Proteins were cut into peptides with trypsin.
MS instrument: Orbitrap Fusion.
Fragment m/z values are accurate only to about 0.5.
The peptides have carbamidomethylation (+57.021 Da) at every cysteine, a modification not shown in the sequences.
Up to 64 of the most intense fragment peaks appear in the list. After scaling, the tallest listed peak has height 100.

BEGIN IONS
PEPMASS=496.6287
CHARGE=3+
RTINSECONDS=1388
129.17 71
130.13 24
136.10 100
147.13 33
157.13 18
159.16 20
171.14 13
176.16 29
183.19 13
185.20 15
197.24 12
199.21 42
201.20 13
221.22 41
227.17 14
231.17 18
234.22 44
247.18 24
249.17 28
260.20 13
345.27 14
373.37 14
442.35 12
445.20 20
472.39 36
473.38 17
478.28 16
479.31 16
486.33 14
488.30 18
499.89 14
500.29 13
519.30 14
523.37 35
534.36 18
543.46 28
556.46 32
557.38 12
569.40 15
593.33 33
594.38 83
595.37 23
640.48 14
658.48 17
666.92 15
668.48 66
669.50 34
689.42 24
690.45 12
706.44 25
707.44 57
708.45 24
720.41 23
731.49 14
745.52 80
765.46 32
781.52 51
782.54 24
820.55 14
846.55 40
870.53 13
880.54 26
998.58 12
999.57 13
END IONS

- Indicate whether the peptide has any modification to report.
  No modifications to list.

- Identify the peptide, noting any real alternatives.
  KTELPVIIATSTSK
Conf.: very strong

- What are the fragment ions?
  [(147.13, "y1 +K"), (234.22, "y2 +S"), (523.37, "y5 +TST"), (594.38, "y6 +A"), (707.44, "y7 +I"), (820.55, "y8 +I"), (472.39, "b4"), (569.40, "b5 +P"), (668.48, "b6 +V"), (781.52, "b7 +I"), (129.17, "y1-H2O"), (640.48, "a6"), (595.37, "y6 isotope"), (669.50, "b6 isotope"), (708.45, "y7 isotope"), (782.54, "b7 isotope")]

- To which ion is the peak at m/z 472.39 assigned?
  At m/z 472.39: b4, corresponding to the first 4 residues (KTEL), charge 1+.

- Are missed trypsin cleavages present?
  The sequence shows 1: after K1.

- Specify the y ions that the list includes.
  y1, y2, y5, y6, y7 and y8.